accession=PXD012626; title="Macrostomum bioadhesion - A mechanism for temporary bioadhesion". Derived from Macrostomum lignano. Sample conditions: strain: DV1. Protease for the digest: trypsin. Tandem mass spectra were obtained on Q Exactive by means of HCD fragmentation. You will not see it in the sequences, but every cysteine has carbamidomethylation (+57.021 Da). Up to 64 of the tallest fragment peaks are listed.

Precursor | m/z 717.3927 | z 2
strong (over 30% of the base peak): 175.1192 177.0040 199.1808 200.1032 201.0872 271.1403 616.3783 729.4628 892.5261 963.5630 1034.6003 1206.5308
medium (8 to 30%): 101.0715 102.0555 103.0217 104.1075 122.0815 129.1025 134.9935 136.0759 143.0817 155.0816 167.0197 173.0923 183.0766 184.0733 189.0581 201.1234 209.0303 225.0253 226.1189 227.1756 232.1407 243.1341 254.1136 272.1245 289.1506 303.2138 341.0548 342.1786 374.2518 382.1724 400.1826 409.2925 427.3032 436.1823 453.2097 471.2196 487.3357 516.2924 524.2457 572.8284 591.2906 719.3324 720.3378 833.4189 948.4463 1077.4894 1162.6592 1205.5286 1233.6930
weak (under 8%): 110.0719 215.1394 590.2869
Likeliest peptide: EAAQAAYIELAKR
Probability correct: 99%
Mods: none | Calculated monoisotopic mass: 1432.7674 Da | Precursor error: +2.4 ppm | Bond coverage: 11 of 12 | Source protein: ACB domain-containing protein (BOX15_Mlig011452g1, A0A267GI81) | Residues: 65-77 | Taxon: Macrostomum lignano | Residues whose order the peaks leave open: E1-A2
Peaks accounted for:
| m/z | ion |
|---|---|
| 101.0715 | Imm-Q |
| 102.0555 | a1 |
| 136.0759 | Imm-Y |
| 143.0817 | AA internal |
| 173.0923 | a2 |
| 175.1192 | y1 |
| 183.0766 | b2-H2O |
| 200.1032 | AQ internal |
| 201.0872 | b2 |
| 215.1394 | IE-CO internal |
| 243.1341 | IE internal |
| 254.1136 | b3-H2O |
| 271.1403 | AAQ internal |
| 272.1245 | b3 |
| 303.2138 | y2 |
| 342.1786 | AAQA internal |
| 374.2518 | y3 |
| 382.1724 | b4-H2O |
| 400.1826 | b4 |
| 453.2097 | b5-H2O |
| 471.2196 | b5 |
| 487.3357 | y4 |
| 524.2457 | b6-H2O |
| 572.8284 | y10-H2O²⁺ |
| 616.3783 | y5 |
| 729.4628 | y6 |
| 892.5261 | y7 |
| 963.5630 | y8 |
| 1034.6003 | y9 |
| 1162.6592 | y10 |
| 1233.6930 | y11 |